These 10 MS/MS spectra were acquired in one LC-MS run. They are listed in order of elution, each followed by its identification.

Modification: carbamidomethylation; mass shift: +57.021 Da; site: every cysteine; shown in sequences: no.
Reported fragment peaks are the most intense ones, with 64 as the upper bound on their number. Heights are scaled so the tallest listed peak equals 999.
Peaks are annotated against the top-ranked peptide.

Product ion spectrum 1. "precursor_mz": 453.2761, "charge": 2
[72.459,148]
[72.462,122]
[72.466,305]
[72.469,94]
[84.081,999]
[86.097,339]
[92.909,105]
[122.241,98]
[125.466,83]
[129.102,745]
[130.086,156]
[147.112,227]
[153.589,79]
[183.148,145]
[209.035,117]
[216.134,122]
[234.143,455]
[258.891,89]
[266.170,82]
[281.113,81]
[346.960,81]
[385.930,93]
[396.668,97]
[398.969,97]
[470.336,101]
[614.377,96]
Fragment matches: 84.081 (immonium K-NH3); 86.097 (immonium L/I); 129.102 (y1-H2O); 130.086 (y1-NH3); 147.112 (y1); 216.134 (y2-H2O); 234.143 (y2)
Assignment: KVM(ox)AIISK [probable]
PTMs: oxidation on M3
Molecular formula: C40H76N10O11S
Matched intensity: 59%
Taxon: Nitrospira moscoviensis
Order not shown by the fragments: K1-I6

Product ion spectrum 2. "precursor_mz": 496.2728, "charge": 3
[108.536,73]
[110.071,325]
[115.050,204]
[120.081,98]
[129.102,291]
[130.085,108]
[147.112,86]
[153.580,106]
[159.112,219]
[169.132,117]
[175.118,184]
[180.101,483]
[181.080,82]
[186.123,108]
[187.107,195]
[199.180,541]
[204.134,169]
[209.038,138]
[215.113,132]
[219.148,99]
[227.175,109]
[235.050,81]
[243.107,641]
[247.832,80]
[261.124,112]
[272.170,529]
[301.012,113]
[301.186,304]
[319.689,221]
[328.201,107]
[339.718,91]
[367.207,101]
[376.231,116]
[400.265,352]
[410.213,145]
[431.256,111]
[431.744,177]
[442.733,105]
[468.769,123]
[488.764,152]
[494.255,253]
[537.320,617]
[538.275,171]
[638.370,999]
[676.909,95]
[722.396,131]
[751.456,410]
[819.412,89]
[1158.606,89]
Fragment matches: 110.071 (immonium H); 129.102 (y1-H2O); 130.085 (y1-NH3); 147.112 (y1); 186.123 (y2-H2O); 187.107 (y2-NH3); 199.180 (a2); 204.134 (y2); 227.175 (b2); 410.213 (y8 2+); 494.255 (y10 2+); 819.412 (y8)
Assignment: LLSVSPAHQGHGVGK [probable]
PTMs: none
Molecular formula: C65H107N21O19
Matched intensity: 23%
Taxon: Nitrospira moscoviensis
Order not shown by the fragments: S3-S5, P6-A7, H8-V13

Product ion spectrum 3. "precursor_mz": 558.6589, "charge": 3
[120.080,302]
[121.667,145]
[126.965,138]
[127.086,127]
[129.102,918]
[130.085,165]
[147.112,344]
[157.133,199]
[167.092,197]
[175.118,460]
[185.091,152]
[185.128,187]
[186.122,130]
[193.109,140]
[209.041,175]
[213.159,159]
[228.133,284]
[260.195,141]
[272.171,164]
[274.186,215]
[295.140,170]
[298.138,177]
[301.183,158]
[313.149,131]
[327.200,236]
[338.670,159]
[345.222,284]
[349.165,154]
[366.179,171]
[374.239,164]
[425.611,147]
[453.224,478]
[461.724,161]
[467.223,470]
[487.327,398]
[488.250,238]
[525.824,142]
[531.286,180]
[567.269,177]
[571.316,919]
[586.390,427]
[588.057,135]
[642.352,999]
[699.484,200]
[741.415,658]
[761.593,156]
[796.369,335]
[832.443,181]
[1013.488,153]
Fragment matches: 129.102 (y1-H2O); 130.085 (y1-NH3); 147.112 (y1); 260.195 (y2); 327.200 (int. NLV); 366.179 (b3); 374.239 (y3); 487.327 (y4); 488.250 (b9 2+); 586.390 (y5); 642.352 (b12-NH3 2+); 699.484 (y6)
Assignment: LDHKPAAQNLVLNIK [secure]
PTMs: none
Molecular formula: C75H128N22O21
Matched intensity: 34%
Taxon: Nitrospira moscoviensis
Order not shown by the fragments: L1-H3, K4-N9

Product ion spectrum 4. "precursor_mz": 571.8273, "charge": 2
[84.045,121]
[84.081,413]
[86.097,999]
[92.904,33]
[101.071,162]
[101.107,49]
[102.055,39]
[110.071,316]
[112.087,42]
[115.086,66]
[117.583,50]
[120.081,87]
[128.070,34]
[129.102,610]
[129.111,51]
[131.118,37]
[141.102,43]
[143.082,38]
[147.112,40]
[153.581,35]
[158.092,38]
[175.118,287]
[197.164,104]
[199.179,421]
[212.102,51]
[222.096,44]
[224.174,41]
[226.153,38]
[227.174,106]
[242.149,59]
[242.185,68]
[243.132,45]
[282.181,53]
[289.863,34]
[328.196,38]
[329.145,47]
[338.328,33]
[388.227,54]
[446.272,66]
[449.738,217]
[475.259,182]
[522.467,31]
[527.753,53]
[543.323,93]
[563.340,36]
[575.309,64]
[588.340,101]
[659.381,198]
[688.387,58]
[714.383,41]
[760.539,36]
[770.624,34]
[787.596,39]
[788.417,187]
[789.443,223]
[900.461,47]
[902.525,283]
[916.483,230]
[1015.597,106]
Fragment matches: 84.045 (immonium E-H2O); 86.097 (immonium L/I); 101.071 (immonium Q); 102.055 (immonium E); 112.087 (immonium R-NH3); 158.092 (y1-NH3); 175.118 (y1); 199.179 (a2); 227.174 (b2); 242.149 (int. IQ); 329.145 (int. QEA); 388.227 (y3); 449.738 (y8-H2O 2+); 475.259 (y4); 588.340 (y5); 659.381 (y6); 788.417 (y7); 916.483 (y8)
Assignment: IIQEALSNVR [secure]
PTMs: none
Molecular formula: C49H87N15O16
Matched intensity: 49%
Taxon: Nitrospira moscoviensis
Order not shown by the fragments: N8-V9
Likely also present: KLLTLEGTLR (2+), giving 242.185 (b2); 446.272 (y4); 575.309 (y5); 789.443 (y7); 902.525 (y8)

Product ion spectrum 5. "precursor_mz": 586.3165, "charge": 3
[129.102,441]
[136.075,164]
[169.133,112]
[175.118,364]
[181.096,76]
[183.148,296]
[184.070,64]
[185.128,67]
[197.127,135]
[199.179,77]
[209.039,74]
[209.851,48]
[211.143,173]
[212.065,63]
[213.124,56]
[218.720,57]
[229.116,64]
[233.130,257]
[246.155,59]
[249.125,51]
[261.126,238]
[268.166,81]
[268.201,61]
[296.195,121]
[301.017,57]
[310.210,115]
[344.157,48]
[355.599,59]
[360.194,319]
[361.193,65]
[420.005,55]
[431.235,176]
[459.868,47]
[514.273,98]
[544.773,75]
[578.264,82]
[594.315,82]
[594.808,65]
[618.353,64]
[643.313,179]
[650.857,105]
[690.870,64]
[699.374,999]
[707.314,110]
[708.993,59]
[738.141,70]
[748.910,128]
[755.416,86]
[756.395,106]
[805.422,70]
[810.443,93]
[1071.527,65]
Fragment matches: 175.118 (y1); 181.096 (y3 2+); 183.148 (int. PI-CO); 197.127 (b2-CH4SO); 211.143 (int. PI); 229.116 (int. VE); 233.130 (a2); 261.126 (b2); 296.195 (b3-CH4SO); 310.210 (int. LVP); 344.157 (y3-NH3); 360.194 (b3); 544.773 (y9 2+); 699.374 (y12 2+); 748.910 (y13 2+)
Assignment: M(ox)LVPIVVEQTNRGER [secure]
PTMs: oxidation on M1
Molecular formula: C74H129N23O24S
Matched intensity: 51%
Taxon: Nitrospira moscoviensis
Order not shown by the fragments: M1-L2, P4-V6, V7-R12, G13-E14

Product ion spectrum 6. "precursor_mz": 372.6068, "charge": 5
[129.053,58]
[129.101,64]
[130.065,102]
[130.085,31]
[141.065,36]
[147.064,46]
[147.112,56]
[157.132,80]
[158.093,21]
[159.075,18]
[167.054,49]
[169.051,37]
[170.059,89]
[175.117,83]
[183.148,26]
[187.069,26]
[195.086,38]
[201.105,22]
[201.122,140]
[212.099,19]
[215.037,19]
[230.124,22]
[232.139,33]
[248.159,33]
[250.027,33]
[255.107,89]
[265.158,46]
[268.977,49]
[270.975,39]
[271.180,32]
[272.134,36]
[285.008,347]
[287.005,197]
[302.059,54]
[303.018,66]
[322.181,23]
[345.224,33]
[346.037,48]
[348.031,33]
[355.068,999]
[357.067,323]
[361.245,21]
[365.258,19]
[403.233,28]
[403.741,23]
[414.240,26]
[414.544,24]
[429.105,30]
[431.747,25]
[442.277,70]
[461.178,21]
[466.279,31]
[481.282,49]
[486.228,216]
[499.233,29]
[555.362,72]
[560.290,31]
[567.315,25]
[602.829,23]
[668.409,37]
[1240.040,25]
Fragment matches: 129.101 (y1-H2O); 130.085 (y1-NH3); 147.112 (y1); 248.159 (y2); 255.107 (b2-NH3); 272.134 (b2); 361.245 (y3); 403.233 (y7 2+); 431.747 (y8 2+); 481.282 (y9 2+); 486.228 (b4); 668.409 (y6)
Assignment: DRVDIADIVGHHVALTK [probable]
PTMs: none
Molecular formula: C81H135N25O25
Matched intensity: 16%
Taxon: Nitrospira moscoviensis
Order not shown by the fragments: D1-R2, V3-D4, I5-I8, H12-A14

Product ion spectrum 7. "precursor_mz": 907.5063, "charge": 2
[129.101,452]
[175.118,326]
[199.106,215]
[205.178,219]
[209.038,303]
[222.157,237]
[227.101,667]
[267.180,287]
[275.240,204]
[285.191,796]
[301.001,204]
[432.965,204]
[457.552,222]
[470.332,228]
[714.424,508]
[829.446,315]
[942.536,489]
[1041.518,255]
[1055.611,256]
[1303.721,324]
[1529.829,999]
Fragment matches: 175.118 (y1); 199.106 (int. PE-CO); 227.101 (int. PE); 267.180 (b3-H2O); 285.191 (b3); 714.424 (y6); 829.446 (y7); 942.536 (y8); 1055.611 (y9); 1303.721 (y11); 1529.829 (y13)
Assignment: KGVPETFIIDQQGIIR [probable]
PTMs: none
Molecular formula: C82H136N22O24
Matched intensity: 67%
Taxon: Nitrospira moscoviensis
Order not shown by the fragments: K1-V3, P4-E5, T6-F7, Q11-I15

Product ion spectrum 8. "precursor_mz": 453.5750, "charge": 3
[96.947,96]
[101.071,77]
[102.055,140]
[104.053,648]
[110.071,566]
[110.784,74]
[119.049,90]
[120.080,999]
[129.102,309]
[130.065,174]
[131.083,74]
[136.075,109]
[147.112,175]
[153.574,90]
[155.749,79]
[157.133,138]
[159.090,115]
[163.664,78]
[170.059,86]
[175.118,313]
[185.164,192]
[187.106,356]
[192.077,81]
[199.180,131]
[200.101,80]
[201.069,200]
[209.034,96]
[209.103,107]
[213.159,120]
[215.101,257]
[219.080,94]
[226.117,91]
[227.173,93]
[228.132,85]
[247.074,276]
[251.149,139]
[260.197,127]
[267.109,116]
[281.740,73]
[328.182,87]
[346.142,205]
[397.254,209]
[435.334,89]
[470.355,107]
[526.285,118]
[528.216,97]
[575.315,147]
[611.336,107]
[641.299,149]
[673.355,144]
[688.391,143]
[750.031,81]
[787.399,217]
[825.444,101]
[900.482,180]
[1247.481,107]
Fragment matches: 102.055 (immonium E); 104.053 (immonium M); 110.071 (immonium H); 120.080 (immonium F); 129.102 (y1-H2O); 147.112 (y1); 185.164 (int. VI-CO); 187.106 (int. DV-CO); 199.180 (int. II-CO); 213.159 (int. VI); 215.101 (int. DV); 219.080 (a2); 227.173 (int. II); 228.132 (int. IN); 247.074 (b2); 251.149 (int. HL); 260.197 (y2); 267.109 (int. EH); 328.182 (y5-H2O 2+); 346.142 (b3); 397.254 (y3); 528.216 (int. NFEH); 673.355 (y5); 787.399 (y6); 900.482 (y7)
Assignment: MDVIINFEHLK [secure]
PTMs: none
Molecular formula: C62H99N15O17S
Matched intensity: 63%
Taxon: Nitrospira moscoviensis
Order not shown by the fragments: M1-D2, F7-E8

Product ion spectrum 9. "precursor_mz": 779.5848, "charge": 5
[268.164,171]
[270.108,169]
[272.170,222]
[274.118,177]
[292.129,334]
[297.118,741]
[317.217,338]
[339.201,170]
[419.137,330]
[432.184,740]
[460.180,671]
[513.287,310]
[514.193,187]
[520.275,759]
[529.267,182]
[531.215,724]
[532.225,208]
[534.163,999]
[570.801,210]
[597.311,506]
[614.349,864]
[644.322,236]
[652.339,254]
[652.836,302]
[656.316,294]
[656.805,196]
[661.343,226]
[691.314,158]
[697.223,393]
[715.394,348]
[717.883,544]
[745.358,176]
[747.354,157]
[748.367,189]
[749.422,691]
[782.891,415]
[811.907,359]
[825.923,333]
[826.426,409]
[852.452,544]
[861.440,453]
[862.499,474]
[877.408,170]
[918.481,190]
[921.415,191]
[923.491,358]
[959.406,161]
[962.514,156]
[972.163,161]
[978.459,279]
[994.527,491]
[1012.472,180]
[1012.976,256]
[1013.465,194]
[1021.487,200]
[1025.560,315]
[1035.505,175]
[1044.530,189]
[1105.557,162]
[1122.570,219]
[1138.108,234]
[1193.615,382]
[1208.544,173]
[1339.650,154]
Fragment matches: 292.129 (int. GYA); 297.118 (b3-H2O); 317.217 (y3); 460.180 (b4-H2O); 531.215 (b5-H2O); 597.311 (y12 2+); 614.349 (y6); 652.339 (y13-H2O 2+); 652.836 (y13-NH3 2+); 661.343 (y13 2+); 715.394 (y7); 717.883 (y14 2+); 825.923 (y16 2+); 826.426 (y16 2+ isotope); 852.452 (y8); 861.440 (y17 2+); 921.415 (b17-H2O 2+); 923.491 (y9); 994.527 (y10); 1105.557 (y11-NH3); 1193.615 (y12)
Assignment: EQGYALTAFYDSHHPAALSLASELQAQAAHTPAEVAK [probable]
PTMs: none
Molecular formula: C173H261N47O56
Matched intensity: 43%
Taxon: Nitrospira moscoviensis
Order not shown by the fragments: E1-L20, S22-E23, A26-Q27, P32-E34, V35-K37

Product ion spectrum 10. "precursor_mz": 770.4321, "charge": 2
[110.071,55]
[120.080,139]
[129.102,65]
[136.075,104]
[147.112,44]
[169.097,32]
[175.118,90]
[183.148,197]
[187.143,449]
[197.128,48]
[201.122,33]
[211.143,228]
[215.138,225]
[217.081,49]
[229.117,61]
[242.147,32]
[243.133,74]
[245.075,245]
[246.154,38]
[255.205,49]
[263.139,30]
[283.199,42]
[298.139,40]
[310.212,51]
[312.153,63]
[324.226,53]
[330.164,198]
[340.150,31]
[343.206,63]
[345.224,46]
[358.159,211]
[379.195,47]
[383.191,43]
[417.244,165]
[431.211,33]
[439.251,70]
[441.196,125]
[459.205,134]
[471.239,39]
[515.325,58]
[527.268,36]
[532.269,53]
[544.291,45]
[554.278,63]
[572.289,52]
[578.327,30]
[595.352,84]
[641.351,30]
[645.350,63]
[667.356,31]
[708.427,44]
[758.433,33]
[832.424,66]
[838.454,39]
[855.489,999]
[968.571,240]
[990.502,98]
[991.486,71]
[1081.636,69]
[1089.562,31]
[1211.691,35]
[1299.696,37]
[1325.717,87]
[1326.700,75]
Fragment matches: 183.148 (int. LP-CO); 187.143 (a2); 197.128 (b2-H2O); 201.122 (int. LD-CO); 211.143 (int. LP); 215.138 (b2); 217.081 (int. DE-CO); 229.117 (int. LD); 243.133 (y2-H2O); 245.075 (int. DE); 312.153 (b3-H2O); 324.226 (int. LLP); 330.164 (b3); 340.150 (int. LDE-H2O); 358.159 (int. LDE); 417.244 (y3); 431.211 (a4); 439.251 (int. PLLD); 441.196 (b4-H2O); 459.205 (b4); 471.239 (int. LDEL); 532.269 (y4); 544.291 (a5); 554.278 (b5-H2O); 572.289 (b5); 595.352 (int. PLLDR); 645.350 (y5); 667.356 (b6-H2O); 758.433 (y6); 838.454 (y7-NH3); 855.489 (y7); 968.571 (y8); 1325.717 (y11)
Assignment: TLDELLPLLDRLE [secure]
PTMs: none
Molecular formula: C69H118N16O23
Matched intensity: 73%
Taxon: Nitrospira moscoviensis
Order not shown by the fragments: T1-L2, R11-E13
Likely also present: QAVPLITSEAPLVGTGMEAVVAR (3+), giving 175.118 (y1); 246.154 (y2); 345.224 (y3); 515.325 (y5); 832.424 (y8); 990.502 (y10); 1089.562 (y11); 1299.696 (y13)

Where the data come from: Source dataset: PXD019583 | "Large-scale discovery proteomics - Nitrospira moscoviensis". In terms of species, the sample is from Nitrospira moscoviensis. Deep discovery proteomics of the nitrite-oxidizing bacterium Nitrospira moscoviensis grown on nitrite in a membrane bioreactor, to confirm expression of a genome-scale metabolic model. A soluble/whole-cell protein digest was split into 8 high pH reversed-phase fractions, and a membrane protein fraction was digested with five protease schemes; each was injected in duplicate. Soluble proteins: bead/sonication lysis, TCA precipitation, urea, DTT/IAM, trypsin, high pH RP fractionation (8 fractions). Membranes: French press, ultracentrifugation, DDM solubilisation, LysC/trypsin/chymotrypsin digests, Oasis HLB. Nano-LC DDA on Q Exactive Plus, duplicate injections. The sample: run type: fraction series; strain: M-1; genome: NZ_CP011801.1; material: cells; medium: NOB mineral salts medium with nitrite; setting: membrane bioreactor, steady state; extract: soluble protein fraction, high pH reversed-phase fractionated; fraction: high pH fraction 6. The proteins had been digested by trypsin.